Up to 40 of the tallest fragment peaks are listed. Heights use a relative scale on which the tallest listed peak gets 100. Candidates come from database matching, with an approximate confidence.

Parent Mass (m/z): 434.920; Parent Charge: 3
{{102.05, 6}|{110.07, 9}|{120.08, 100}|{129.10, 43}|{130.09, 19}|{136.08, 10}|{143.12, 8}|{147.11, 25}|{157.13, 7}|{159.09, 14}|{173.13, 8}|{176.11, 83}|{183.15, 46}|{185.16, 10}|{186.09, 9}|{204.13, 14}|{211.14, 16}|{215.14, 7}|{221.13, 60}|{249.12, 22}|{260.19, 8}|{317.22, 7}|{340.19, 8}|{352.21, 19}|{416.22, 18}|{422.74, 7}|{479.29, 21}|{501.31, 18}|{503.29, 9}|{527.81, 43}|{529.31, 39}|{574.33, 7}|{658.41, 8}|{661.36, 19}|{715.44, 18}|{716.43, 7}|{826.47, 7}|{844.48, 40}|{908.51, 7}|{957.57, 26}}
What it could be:
#1 FTPLELRELGK	almost certain
PTMs: none
Intensity explained: 64%
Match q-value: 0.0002
Neutral mass: 1301.738 Da
Assigned peaks:
Imm-E	102.05
Imm-F	120.08
y_1-H2O	129.10
y_1-NH3	130.09
y_1	147.11
int PL-CO	183.15
y_2	204.13
int PL	211.14
a_2	221.13
b_2	249.12
y_3	317.22
int PLE	340.19
y_9^3+	352.21
y_7^2+	422.74
y_8^2+	479.29
y_9^2+	527.81
y_6	715.44
y_7-H2O	826.47
y_7	844.48
y_8	957.57

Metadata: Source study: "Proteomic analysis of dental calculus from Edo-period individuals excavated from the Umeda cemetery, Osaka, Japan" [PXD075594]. Conditions of this sample: organism: Homo sapiens; material: dental calculus (archaeological). Enzyme used for proteolysis: trypsin. Measured on Q Exactive Plus (HCD).